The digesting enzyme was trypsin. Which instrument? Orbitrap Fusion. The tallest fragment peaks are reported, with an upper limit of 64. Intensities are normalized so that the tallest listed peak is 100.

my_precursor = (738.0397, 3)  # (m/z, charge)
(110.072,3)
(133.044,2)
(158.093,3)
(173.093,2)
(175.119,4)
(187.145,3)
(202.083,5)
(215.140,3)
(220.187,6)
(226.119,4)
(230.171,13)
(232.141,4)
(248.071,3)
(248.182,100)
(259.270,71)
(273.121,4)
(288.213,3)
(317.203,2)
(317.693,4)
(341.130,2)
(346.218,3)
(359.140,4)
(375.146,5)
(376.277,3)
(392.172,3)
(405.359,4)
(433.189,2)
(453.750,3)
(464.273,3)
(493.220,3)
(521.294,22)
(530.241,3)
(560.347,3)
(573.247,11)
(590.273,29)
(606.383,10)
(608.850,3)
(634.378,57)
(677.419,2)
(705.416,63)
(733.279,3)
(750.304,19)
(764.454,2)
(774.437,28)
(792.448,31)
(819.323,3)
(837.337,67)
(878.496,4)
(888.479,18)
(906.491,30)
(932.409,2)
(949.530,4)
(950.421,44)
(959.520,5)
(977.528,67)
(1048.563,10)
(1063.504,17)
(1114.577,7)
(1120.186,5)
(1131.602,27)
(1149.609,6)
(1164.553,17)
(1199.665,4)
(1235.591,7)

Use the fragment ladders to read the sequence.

The 3+ precursor ion, m/z 738.0397, has neutral mass 2211.097 Da.

We read the y series from the C-terminus, starting from water plus a proton (19.018):
y1 175.119: +156.101 = R
y2 232.141: +57.022 = G
y3 392.172: +160.031 = C(+57.02)
y4 493.220: +101.048 = T
y5 590.273: +97.053 = P
y6 750.304: +160.031 = C(+57.02)
y7 837.337: +87.033 = S
y8 950.421: +113.084 = L/I
y9 1063.504: +113.083 = L/I
y10 1164.553: +101.049 = T
y11 1235.591: +71.038 = A
Difference between MH+ and the last y ion: 976.51 = an unassigned stretch

b ions: N-terminus first, starting mass one proton (1.007):
b1 317.203: +316.196 = S with the terminal +229.16
b2 464.273: +147.070 = F
b3 521.294: +57.021 = G
b4 634.378: +113.084 = L/I
b5 705.416: +71.038 = A
b6 792.448: +87.032 = S
b7 906.491: +114.043 = N
b8 977.528: +71.037 = A
b9 1048.563: +71.035 = A
b10 1149.609: +101.046 = T

Answer: the peptide is (+229.16)-SFGLASNAATLISC(+57.02)PTC(+57.02)GR, with calculated mass 2211.098 Da. Note that the steps do not separate L from I.

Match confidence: secure, 99%
Identified fragments:
* 977.528 = b8
* 837.337 = y7
* 705.416 = b5
* 634.378 = b4
* 950.421 = y8
* 792.448 = b6
* 906.491 = b7
* 590.273 = y5
* 774.437 = b6-H2O
* 1131.602 = b10-H2O
* 521.294 = b3
* 750.304 = y6
* 888.479 = b7-H2O
* 1164.553 = y10
* 1063.504 = y9
* 230.171 = cleaved tag
* 573.247 = y5-NH3
* 1048.563 = b9
* 606.383 = a4
* 1235.591 = y11
* 1149.609 = b10
* 202.083 = int. SN
* 959.520 = b8-H2O
* 375.146 = y3-NH3
* 949.530 = a8
* 878.496 = a7
* 175.119 = y1
* 232.141 = y2
* 359.140 = int. C(+57.02)PT
* 273.121 = int. ASN
* 187.145 = int. TL-CO
* 248.071 = int. SC(+57.02)
* 733.279 = y6-NH3
* 158.093 = y1-NH3
* 819.323 = y7-H2O
* 464.273 = b2
* 215.140 = int. TL
* 392.172 = y3
* 493.220 = y4
* 317.203 = b1
* 932.409 = y8-H2O
* 677.419 = a5
* 764.454 = a6
* 173.093 = int. AT
* 341.130 = int. C(+57.02)PT-H2O
* 133.044 = imm(C(cam))